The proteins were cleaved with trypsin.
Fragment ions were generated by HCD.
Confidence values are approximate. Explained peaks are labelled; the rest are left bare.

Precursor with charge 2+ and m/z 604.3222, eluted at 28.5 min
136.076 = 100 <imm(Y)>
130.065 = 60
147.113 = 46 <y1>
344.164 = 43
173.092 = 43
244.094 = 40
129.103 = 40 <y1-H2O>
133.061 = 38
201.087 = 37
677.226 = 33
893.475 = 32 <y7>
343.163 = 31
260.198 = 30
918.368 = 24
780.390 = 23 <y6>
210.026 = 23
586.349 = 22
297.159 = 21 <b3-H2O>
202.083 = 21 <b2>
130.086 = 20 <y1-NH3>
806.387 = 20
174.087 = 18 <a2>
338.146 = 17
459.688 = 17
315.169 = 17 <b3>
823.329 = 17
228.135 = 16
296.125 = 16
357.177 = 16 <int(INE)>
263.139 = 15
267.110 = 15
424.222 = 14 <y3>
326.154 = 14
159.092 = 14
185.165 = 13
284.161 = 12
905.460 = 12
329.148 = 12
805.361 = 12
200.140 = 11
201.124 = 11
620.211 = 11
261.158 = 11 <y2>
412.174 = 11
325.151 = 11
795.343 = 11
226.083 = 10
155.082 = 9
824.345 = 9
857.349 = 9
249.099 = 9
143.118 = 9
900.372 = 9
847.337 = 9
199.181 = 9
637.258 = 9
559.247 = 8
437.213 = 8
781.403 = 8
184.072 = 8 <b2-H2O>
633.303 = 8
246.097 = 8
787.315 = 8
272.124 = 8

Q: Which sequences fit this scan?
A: NSIINEIYNK
Confidence: firm, 99%